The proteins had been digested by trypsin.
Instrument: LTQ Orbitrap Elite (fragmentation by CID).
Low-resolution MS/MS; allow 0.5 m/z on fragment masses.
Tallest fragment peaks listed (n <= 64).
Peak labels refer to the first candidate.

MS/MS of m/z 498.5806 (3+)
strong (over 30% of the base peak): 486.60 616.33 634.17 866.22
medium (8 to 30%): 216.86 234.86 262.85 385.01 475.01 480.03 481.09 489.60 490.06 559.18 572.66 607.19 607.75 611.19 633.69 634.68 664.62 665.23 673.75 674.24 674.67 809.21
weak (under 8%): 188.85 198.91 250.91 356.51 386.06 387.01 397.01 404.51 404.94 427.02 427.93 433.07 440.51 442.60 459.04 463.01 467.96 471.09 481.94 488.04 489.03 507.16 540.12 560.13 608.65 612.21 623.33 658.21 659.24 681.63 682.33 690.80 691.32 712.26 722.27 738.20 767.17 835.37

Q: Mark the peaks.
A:
m/z 385.01: y3
m/z 611.19: y5
m/z 712.26: y6
m/z 507.16: y9++
m/z 572.66: y10++
m/z 616.33: y11++
m/z 673.75: y12++
m/z 262.85: b2
m/z 607.19: y11-H2O++
m/z 463.01: b4-H2O
m/z 489.60: b9-H2O++
m/z 234.86: a2
m/z 481.09: b4 or y4-NH3
m/z 612.21: y5 iso1

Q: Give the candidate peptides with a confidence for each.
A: {"FDSMETATIIHTK": "confident, 99%"}

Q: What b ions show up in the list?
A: b2.

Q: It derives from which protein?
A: Carbamoyl-phosphate synthase small subunit (A4A59_11465, A0A154INJ4, Rhizobium leguminosarum), residues 97 to 109 (shared; other genes: 7).

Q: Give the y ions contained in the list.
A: y3, y5, y6, y9, y10, y11 and y12.